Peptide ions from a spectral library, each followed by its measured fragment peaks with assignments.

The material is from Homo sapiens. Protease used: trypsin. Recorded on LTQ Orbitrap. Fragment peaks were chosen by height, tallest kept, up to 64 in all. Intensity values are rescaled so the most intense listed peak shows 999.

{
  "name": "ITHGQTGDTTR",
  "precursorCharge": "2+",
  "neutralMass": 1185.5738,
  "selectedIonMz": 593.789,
  "Mz": [91.048, 110.050, 167.062, 175.100, 187.150, 195.102, 221.099, 239.100, 268.980, 285.000, 299.051, 303.009, 305.148, 308.158, 316.171, 334.192, 344.966, 352.200, 355.058, 373.079, 377.203, 415.045, 418.996, 447.343, 469.203, 477.712, 486.710, 497.713, 499.256, 510.730, 519.731, 528.243, 537.248, 549.259, 596.237, 650.302, 674.380, 760.345, 761.336, 778.359, 791.349, 817.365, 818.343, 835.382, 955.418, 972.438, 1073.478],
  "RelativeIntensity": [28, 50, 26, 17, 11, 38, 13, 97, 15, 205, 107, 32, 17, 13, 18, 32, 22, 28, 341, 34, 125, 21, 66, 11, 26, 43, 371, 35, 46, 36, 12, 12, 80, 48, 29, 158, 16, 20, 47, 144, 41, 61, 24, 999, 15, 149, 19],
  "label": ["", "", "", "", "", "", "", "", "", "", "", "", "", "", "", "", "", "b3", "", "", "y3", "", "", "", "", "y9-H2O 2+", "", "", "", "", "", "y10-H2O 2+", "y10 2+", "y5", "", "y6", "", "y7-H2O", "y7-NH3", "y7", "", "y8-H2O", "y8-NH3", "y8", "y9-NH3", "y9", "y10"]
}
Est. probability: 99%